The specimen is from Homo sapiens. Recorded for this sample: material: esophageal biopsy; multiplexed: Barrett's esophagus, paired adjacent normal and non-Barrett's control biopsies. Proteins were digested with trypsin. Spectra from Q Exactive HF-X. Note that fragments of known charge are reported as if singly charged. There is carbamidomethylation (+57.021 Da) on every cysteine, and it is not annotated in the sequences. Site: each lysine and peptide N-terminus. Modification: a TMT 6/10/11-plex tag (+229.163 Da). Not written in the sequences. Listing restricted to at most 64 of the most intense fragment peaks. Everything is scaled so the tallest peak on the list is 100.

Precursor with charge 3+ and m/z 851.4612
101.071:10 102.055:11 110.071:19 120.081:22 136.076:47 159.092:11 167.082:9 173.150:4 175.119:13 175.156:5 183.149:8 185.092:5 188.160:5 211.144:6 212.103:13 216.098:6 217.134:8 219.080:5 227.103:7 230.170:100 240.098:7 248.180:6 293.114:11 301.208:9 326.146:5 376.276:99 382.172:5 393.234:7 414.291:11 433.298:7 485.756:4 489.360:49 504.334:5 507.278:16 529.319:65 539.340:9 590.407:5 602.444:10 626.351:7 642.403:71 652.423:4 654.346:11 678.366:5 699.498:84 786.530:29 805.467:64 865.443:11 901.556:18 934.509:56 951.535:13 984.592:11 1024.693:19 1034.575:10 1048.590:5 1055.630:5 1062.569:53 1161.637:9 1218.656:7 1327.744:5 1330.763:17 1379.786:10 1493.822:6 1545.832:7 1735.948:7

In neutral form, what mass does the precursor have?
2551.362 Da, calculated as (m/z − 1.00728) × 3.

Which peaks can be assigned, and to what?
376.276  y1
489.360  y2
602.444  y3
699.498  y4
786.530  y5
901.556  y6
1048.590  y7
301.208  b1
414.291  b2
529.319  b3
642.403  b4
805.467  b5
934.509  b6
1062.569  b7
1161.637  b8
1218.656  b9
984.592  y7-CH4SO
1055.630  y8-CH4SO
1327.744  y11-CH4SO
1034.575  a7
167.082  int(SP-H2O)
183.149  int(PL-CO)
185.092  int(SP)
211.144  int(PL)
216.098  int(TN)
219.080  int(AM[Oxidation])
293.114  int(YE)
101.071  Q immonium
102.055  E immonium
136.076  Y immonium
230.170  whole tag

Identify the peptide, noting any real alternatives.
AIDIYEQVGTNAM[Oxidation]DSPLLK
Conf.: near certain, 99%

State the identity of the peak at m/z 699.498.
For m/z 699.498, the assignment is y4: the last 4 residues (PLLK), charge 1+.

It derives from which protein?
Alpha-soluble NSF attachment protein (NAPA, P54920), residues 181 to 199.